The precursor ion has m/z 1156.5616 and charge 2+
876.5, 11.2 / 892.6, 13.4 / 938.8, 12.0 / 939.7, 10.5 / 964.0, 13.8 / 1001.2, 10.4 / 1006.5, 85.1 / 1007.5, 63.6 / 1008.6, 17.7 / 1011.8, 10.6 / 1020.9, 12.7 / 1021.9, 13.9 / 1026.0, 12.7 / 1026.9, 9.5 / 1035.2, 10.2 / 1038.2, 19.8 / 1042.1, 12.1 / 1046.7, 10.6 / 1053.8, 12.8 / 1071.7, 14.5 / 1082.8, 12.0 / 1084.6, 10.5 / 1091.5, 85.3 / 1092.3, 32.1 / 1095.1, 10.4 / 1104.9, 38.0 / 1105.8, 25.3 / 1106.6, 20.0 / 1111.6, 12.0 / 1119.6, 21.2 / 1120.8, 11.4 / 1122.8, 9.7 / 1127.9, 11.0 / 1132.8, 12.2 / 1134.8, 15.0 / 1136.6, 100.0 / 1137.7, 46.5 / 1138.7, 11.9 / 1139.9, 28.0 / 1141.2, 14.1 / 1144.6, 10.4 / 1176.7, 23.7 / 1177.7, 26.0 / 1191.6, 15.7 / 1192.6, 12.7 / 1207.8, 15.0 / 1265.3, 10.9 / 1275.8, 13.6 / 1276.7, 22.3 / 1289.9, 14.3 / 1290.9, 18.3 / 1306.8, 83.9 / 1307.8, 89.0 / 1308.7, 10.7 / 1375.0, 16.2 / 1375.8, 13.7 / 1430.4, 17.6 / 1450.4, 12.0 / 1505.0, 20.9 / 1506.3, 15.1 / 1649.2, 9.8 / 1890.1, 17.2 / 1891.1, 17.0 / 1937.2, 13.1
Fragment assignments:
892.6	y8
1006.5	y9
1176.7	y11
1275.8	y12
1375.0	y13
938.8	b9
1136.6	b11
1207.8	b12
1306.8	b13
1649.2	b16
1007.5	y9 isotope
1137.7	b11 isotope
1375.8	y13 isotope
Likeliest peptide: AALNNPEVEVVAVNDLTDANML
Confidence: high, 90%
PTMs: none; Theoretical neutral mass: 2311.1366 Da; Precursor mass error: -12.1 ppm; Share of listed intensity explained: 35%; Bonds covered: 7 of 21; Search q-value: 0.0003; Protein's organism: Bacillus subtilis; Measured neutral mass: 2311.109 Da; Residues whose order the peaks leave open: A1-E9, D15-L16, T17-L22

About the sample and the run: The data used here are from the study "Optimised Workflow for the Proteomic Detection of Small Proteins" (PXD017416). The sample derives from Bacillus subtilis subsp. subtilis str. 168. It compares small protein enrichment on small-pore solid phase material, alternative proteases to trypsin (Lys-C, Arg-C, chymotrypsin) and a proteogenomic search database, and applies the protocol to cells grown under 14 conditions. Sample details: strain: 168 trp+; material: cells (intracellular proteins); extract: Arg-C digest; method: LTQ Orbitrap Elite, CID. Proteins were proteolysed with trypsin. MS/MS fragmentation: CID. Expect fragment mass errors of up to 0.5 m/z.